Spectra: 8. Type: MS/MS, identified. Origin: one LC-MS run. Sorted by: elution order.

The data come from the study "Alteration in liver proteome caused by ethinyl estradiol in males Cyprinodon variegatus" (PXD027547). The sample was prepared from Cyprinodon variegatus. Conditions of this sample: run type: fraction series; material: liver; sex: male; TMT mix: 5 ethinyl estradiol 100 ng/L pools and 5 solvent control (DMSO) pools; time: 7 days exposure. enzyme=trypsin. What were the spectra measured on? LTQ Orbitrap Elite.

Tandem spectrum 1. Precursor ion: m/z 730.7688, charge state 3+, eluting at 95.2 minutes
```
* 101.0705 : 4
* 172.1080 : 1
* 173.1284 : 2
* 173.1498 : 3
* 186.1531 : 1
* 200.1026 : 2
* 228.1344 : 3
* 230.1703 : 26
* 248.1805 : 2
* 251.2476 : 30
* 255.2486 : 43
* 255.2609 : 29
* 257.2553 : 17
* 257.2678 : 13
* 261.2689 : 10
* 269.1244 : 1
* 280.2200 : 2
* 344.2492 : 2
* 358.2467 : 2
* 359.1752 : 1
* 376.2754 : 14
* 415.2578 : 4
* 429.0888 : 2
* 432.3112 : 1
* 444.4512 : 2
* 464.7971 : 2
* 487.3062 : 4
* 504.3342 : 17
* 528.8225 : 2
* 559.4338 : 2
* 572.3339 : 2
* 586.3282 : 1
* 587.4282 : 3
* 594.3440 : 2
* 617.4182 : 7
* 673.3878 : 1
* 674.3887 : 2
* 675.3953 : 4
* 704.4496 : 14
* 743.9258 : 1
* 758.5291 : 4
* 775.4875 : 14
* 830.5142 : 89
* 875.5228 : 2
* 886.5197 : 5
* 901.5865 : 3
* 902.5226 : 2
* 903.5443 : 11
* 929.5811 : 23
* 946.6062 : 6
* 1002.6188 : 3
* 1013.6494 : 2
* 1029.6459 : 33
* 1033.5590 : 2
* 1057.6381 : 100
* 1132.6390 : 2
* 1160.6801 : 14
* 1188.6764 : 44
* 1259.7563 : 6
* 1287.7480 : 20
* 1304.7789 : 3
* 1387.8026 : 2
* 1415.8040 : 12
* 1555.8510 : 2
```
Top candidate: (tmt)-K(tmt)QDVQMVQASIQK(tmt) 0.99
Explained peaks:
* 1057.6381 = b5
* 830.5142 = b3
* 1188.6764 = b6
* 1029.6459 = a5
* 230.1703 = tag ion
* 929.5811 = b4
* 1287.7480 = b7
* 504.3342 = y2
* 1160.6801 = a6
* 775.4875 = y5
* 376.2754 = y1
* 704.4496 = y4
* 1415.8040 = b8
* 903.5443 = y6
* 617.4182 = y3
* 1259.7563 = a7
* 886.5197 = y6-NH3
* 487.3062 = y2-NH3
* 101.0705 = imm. Q
* 901.5865 = a4
* 587.4282 = b1
* 228.1344 = VQ internal
* 1002.6188 = y7
* 559.4338 = a1
* 358.2467 = b2++
* 200.1026 = QA internal
* 586.3282 = b6-NH3++
* 743.9258 = b9++
* 359.1752 = VQM internal
* 172.1080 = QA-CO internal

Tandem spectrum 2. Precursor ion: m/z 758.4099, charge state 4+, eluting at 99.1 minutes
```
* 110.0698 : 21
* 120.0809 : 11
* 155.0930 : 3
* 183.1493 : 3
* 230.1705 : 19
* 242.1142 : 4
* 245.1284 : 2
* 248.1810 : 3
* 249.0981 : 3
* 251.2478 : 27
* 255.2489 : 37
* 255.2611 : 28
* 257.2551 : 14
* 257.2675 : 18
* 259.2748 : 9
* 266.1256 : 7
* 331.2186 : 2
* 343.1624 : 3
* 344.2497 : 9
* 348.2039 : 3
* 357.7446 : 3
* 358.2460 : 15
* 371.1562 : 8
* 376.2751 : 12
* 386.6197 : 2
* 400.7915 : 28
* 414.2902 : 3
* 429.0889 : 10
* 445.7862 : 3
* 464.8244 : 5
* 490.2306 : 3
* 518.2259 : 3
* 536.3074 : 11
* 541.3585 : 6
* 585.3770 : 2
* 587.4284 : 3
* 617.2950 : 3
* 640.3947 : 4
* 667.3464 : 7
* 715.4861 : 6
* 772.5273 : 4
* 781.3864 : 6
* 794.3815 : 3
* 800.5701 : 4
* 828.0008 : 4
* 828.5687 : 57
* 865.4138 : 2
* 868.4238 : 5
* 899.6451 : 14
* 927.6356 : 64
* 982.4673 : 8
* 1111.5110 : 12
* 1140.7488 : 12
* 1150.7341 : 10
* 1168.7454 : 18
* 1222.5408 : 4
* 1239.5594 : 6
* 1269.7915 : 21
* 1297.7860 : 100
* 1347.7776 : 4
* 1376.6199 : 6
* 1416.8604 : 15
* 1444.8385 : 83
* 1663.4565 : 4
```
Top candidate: (tmt)-K(tmt)QLVPGSEFPLHQENSNMC(cam)K(tmt) 0.99
Explained peaks:
* 1297.7860 = b8
* 1444.8385 = b9
* 927.6356 = b4
* 828.5687 = b3
* 110.0698 = imm. H
* 1269.7915 = a8
* 230.1705 = tag ion
* 1168.7454 = b7
* 358.2460 = b2++
* 1416.8604 = a9
* 899.6451 = a4
* 376.2751 = y1
* 1140.7488 = a7
* 1111.5110 = y7
* 536.3074 = y2
* 120.0809 = imm. F
* 1150.7341 = b7-H2O
* 982.4673 = y6
* 371.1562 = PGSE internal
* 667.3464 = y3
* 266.1256 = HQ internal
* 1376.6199 = y9
* 781.3864 = y4
* 1239.5594 = y8
* 541.3585 = b6++
* 715.4861 = b2
* 868.4238 = y5
* 800.5701 = a3
* 1222.5408 = y8-NH3
* 640.3947 = b8-H2O++
* 242.1142 = PGS internal
* 828.0008 = b11++
* 587.4284 = b1
* 348.2039 = PLH internal
* 518.2259 = PGSEF internal
* 245.1284 = FP internal

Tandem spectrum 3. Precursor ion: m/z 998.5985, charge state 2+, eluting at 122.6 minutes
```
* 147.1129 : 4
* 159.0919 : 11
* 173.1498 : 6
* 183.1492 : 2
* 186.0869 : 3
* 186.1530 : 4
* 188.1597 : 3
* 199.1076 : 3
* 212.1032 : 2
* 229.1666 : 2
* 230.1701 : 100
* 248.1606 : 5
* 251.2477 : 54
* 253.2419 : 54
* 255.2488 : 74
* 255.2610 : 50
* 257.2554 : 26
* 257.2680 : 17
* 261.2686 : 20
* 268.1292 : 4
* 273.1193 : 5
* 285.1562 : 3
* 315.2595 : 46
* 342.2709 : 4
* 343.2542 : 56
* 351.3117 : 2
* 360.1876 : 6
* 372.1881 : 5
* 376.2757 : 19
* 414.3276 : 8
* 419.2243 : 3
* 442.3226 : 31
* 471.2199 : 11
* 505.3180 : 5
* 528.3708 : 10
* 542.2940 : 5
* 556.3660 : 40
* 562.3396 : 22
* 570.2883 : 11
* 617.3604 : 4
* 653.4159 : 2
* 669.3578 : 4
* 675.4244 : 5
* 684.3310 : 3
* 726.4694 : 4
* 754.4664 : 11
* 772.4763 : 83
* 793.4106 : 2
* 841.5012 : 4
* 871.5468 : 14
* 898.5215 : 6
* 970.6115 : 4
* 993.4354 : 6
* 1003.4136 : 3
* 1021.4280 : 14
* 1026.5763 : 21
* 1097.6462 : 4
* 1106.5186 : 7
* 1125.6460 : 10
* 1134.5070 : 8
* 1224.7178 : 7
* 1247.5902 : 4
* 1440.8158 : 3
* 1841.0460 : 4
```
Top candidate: (tmt)-IVNPTSGQVVPLGEK(tmt) 0.99
Explained peaks:
* 230.1701 = tag ion
* 772.4763 = y5
* 343.2542 = b1
* 315.2595 = a1
* 556.3660 = b3
* 442.3226 = b2
* 562.3396 = y3
* 1026.5763 = b8
* 376.2757 = y1
* 871.5468 = y6
* 754.4664 = b5
* 471.2199 = PTSGQ internal
* 570.2883 = PTSGQV internal
* 1125.6460 = b9
* 528.3708 = a3
* 414.3276 = a2
* 1224.7178 = b10
* 898.5215 = b7
* 675.4244 = y4
* 505.3180 = y2
* 372.1881 = SGQV internal
* 273.1193 = SGQ internal
* 841.5012 = b6
* 726.4694 = a5
* 1097.6462 = a9
* 970.6115 = y7
* 199.1076 = PT internal
* 186.0869 = GQ internal
* 1440.8158 = y12
* 285.1562 = GQV internal
* 212.1032 = NP internal
* 653.4159 = b4

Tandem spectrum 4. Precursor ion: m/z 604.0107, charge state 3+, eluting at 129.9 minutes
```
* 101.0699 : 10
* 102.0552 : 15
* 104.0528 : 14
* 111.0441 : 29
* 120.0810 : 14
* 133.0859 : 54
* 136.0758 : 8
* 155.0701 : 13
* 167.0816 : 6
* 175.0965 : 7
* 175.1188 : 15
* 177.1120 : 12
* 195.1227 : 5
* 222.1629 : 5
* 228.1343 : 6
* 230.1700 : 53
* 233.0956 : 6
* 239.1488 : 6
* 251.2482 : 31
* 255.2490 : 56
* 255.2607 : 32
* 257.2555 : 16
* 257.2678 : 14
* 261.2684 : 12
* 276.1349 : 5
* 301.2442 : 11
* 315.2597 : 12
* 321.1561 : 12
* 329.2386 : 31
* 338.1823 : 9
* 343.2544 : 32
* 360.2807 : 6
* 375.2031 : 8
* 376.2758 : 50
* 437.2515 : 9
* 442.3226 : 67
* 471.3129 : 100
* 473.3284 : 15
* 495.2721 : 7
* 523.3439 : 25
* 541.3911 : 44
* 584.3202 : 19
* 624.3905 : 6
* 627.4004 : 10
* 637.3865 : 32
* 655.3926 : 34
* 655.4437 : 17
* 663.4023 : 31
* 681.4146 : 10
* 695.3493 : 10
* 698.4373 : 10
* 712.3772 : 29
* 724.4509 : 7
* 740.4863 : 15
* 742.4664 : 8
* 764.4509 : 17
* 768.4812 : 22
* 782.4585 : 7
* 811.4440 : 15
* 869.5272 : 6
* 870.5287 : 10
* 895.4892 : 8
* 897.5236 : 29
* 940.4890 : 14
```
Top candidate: (tmt)-VLVNSQEVQFVYR 0.99
Explained peaks:
* 442.3226 = b2
* 230.1700 = tag ion
* 541.3911 = b3
* 329.2386 = b1
* 712.3772 = y5
* 584.3202 = y4
* 175.1188 = y1
* 811.4440 = y6
* 102.0552 = imm. E
* 120.0810 = imm. F
* 940.4890 = y7
* 321.1561 = y2-NH3
* 301.2442 = a1
* 870.5287 = b6
* 695.3493 = y5-NH3
* 101.0699 = imm. Q
* 338.1823 = y2
* 437.2515 = y3
* 742.4664 = b5
* 375.2031 = VQF internal
* 136.0758 = imm. Y
* 724.4509 = b5-H2O

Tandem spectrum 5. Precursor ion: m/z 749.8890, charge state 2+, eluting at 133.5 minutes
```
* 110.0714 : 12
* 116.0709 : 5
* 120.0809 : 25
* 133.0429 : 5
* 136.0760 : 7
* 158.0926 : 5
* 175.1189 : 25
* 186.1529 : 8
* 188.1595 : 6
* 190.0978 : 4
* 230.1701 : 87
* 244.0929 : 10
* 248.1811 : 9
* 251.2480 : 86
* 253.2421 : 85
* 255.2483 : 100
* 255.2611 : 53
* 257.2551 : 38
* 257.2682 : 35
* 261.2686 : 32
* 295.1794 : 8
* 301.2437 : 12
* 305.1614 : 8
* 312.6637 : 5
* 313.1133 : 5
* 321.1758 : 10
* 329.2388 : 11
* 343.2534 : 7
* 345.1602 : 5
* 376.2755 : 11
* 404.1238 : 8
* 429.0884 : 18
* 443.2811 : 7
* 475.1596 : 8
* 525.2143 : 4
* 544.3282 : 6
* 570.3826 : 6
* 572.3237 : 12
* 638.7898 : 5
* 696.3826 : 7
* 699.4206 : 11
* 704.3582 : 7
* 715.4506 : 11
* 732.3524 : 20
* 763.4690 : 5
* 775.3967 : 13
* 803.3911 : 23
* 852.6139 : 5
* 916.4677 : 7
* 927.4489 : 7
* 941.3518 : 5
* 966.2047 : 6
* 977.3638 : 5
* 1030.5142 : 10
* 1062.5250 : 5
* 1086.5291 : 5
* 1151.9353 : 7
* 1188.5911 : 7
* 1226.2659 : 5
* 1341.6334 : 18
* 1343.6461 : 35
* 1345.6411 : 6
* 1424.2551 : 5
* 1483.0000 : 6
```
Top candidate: (tmt)-VNEC(cam)ALNFFR 0.99
Explained peaks:
* 230.1701 = tag ion
* 120.0809 = imm. F
* 175.1189 = y1
* 803.3911 = b5
* 732.3524 = b4
* 775.3967 = a5
* 301.2437 = a1
* 572.3237 = b3
* 329.2388 = b1
* 1030.5142 = b7
* 305.1614 = y2-NH3
* 927.4489 = y7
* 916.4677 = b6
* 696.3826 = y5
* 704.3582 = a4
* 443.2811 = b2
* 544.3282 = a3
* 133.0429 = imm. C(cam)
* 158.0926 = y1-NH3

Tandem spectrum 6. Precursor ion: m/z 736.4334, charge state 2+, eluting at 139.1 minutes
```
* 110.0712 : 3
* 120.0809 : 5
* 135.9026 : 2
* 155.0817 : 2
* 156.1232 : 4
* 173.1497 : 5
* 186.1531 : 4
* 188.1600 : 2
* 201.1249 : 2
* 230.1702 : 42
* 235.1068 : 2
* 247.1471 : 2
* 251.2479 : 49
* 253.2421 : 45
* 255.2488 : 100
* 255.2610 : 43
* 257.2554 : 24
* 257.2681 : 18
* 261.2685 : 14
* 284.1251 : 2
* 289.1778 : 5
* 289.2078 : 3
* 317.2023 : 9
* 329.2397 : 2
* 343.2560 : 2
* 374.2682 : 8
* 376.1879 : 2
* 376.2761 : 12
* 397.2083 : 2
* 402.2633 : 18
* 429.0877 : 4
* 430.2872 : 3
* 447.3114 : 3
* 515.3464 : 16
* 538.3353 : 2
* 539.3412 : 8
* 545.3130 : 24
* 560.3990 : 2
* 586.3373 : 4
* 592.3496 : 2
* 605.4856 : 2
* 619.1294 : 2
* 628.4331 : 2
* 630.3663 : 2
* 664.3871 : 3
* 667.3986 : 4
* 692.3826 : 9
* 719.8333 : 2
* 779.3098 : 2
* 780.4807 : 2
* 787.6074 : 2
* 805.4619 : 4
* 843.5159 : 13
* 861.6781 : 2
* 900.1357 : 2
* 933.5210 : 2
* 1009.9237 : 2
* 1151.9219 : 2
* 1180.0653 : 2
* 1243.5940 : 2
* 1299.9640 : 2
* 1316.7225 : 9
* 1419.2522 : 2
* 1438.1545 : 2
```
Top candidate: (tmt)-SLDFLQYK(tmt) 0.90
Explained peaks:
* 230.1702 = tag ion
* 545.3130 = b3
* 376.2761 = y1
* 692.3826 = b4
* 317.2023 = b1
* 539.3412 = y2
* 120.0809 = imm. F
* 667.3986 = y3
* 805.4619 = b5
* 289.2078 = a1
* 664.3871 = a4
* 430.2872 = b2
* 933.5210 = b6
* 780.4807 = y4

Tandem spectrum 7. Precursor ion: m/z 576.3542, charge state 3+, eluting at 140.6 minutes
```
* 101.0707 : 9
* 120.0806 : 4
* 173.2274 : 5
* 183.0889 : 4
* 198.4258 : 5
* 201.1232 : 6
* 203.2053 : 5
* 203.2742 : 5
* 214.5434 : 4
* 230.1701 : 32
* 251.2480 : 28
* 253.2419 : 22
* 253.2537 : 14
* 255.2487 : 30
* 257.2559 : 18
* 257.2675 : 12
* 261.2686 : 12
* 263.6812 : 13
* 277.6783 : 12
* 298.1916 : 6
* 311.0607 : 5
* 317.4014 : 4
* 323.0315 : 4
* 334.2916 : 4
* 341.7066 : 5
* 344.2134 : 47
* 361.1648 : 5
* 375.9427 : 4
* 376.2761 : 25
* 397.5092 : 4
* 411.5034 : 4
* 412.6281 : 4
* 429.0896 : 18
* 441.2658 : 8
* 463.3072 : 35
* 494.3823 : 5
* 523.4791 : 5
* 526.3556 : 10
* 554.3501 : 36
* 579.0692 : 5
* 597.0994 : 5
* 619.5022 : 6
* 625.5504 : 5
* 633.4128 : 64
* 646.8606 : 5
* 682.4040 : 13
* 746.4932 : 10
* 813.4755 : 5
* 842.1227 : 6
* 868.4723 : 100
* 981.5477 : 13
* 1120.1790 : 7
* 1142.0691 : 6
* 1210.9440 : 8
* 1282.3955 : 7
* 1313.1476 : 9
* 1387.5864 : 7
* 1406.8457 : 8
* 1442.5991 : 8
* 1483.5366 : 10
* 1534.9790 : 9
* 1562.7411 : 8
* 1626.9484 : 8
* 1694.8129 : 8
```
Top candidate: (tmt)-NPLQADIIGLSK(tmt) 0.99
Explained peaks:
* 868.4723 = b6
* 633.4128 = y4
* 344.2134 = b1
* 554.3501 = b3
* 463.3072 = y2
* 230.1701 = tag ion
* 376.2761 = y1
* 682.4040 = b4
* 981.5477 = b7
* 526.3556 = a3
* 746.4932 = y5
* 101.0707 = imm. Q
* 441.2658 = b2
* 201.1232 = LS internal

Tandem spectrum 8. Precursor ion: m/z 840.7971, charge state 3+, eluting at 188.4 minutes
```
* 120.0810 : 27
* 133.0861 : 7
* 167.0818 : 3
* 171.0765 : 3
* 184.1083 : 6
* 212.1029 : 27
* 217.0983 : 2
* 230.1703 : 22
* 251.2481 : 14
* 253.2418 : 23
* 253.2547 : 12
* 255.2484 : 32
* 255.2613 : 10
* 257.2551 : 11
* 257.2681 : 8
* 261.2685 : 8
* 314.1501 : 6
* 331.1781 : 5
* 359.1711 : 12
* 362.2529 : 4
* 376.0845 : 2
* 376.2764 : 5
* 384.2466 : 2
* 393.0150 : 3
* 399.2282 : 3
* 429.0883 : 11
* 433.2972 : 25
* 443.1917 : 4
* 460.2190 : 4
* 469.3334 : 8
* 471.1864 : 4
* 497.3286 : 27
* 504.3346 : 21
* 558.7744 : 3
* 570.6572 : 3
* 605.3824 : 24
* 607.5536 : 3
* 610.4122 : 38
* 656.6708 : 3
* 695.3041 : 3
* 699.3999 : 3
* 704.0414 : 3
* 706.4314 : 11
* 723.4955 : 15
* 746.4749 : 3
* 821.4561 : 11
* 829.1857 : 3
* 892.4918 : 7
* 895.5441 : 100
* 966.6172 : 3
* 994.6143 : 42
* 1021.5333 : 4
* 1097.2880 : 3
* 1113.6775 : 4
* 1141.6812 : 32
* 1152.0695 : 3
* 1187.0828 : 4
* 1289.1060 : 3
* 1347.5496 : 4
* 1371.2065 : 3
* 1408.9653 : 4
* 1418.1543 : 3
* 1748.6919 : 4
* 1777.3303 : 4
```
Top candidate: (tmt)-PGILLGDVFPNFEADTTAGK(tmt) 0.99
Explained peaks:
* 895.5441 = b7
* 994.6143 = b8
* 610.4122 = b4
* 1141.6812 = b9
* 120.0810 = imm. F
* 497.3286 = b3
* 212.1029 = PN internal
* 433.2972 = y2
* 605.3824 = y4
* 230.1703 = tag ion
* 504.3346 = y3
* 723.4955 = b5
* 359.1711 = FPN internal
* 821.4561 = y6
* 706.4314 = y5
* 469.3334 = a3
* 892.4918 = y7
* 184.1083 = PN-CO internal
* 376.2764 = y1
* 1021.5333 = y8
* 966.6172 = a8
* 384.2466 = b2